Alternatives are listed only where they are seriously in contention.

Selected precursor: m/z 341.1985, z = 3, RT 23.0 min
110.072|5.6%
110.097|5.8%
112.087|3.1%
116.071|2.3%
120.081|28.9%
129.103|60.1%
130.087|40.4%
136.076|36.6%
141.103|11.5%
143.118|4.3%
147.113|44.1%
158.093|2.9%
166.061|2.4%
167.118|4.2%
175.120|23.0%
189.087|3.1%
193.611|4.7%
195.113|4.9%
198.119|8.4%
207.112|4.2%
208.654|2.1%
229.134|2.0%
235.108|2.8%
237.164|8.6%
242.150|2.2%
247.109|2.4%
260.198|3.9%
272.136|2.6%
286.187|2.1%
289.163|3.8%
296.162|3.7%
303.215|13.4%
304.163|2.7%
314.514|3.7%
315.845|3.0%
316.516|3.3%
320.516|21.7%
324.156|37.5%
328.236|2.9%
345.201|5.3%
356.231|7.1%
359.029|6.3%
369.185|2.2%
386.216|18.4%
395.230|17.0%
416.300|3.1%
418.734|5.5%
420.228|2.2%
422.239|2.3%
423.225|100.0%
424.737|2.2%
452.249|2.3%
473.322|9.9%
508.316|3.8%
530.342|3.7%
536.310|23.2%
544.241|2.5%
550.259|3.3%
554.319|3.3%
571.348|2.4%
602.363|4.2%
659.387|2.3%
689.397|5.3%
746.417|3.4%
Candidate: K(+57.02)FSEGLKR (prob. 0.70)
Assignments:
imm. R-17: 112.087
imm. F: 120.081
y1-17: 158.093
y1: 175.120
y3^2+: 208.654
y4^2+: 237.164
y2-17: 286.187
y2: 303.215
y6^2+: 345.201
y3: 416.300
y7^2+: 418.734
b3: 420.228
y4: 473.322
y5: 602.363
y6: 689.397

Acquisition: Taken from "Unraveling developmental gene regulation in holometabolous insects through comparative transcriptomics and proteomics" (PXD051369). The sample originates from Bombyx mori. Conditions of this sample: material: whole animal; time: pupa, day 3 post-pupation; stage: pupa. The proteins were cleaved with trypsin. Spectra were recorded on Orbitrap Exploris 480 using HCD fragmentation.